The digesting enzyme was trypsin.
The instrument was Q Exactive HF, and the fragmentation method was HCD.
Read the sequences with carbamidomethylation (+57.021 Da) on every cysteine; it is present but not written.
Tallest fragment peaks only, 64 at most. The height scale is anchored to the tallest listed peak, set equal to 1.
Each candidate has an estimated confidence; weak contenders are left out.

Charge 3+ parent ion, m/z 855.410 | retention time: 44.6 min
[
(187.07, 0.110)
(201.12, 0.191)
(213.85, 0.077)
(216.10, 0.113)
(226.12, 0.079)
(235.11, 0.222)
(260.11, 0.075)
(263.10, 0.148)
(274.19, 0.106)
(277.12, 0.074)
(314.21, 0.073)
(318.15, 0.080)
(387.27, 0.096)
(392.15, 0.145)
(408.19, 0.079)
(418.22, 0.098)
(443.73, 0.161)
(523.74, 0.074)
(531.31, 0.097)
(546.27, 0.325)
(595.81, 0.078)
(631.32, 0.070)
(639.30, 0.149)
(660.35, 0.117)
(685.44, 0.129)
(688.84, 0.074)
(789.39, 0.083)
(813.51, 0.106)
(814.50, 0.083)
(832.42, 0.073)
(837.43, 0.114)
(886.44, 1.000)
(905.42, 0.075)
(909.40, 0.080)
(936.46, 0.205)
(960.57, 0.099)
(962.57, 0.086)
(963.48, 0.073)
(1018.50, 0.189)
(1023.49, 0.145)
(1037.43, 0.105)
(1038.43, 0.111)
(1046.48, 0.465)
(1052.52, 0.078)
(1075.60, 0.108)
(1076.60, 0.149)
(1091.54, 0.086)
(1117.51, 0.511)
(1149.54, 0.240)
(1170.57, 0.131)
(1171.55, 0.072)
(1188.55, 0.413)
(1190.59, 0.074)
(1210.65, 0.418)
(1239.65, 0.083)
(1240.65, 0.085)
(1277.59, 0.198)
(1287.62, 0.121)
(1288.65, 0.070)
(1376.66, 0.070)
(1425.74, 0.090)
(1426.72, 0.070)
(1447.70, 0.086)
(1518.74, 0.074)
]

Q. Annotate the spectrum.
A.
mz,ion
418.22,y3
531.31,y4
660.35,y5
789.39,y6
886.44,y7
443.73,y7++
1046.48,y8
523.74,y8++
1117.51,y9
1188.55,y10
1287.62,y11
187.07,b2
905.42,b9
1018.50,b10
1149.54,b11
1277.59,b12
639.30,b12++
1376.66,b13
688.84,b13++
1447.70,b14
1518.74,b15
226.12,internal PQ
260.11,internal MQ

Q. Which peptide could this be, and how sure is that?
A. DAPQDGLHALMQVAACPEEIGWR 99%

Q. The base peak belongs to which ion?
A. The peak at m/z 886.44 is assigned to y7, which represents the last 7 residues (PEEIGWR), charge 1+.

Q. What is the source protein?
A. Integrin beta (ITGB2, A0A5F5PN54), residues 323 to 345.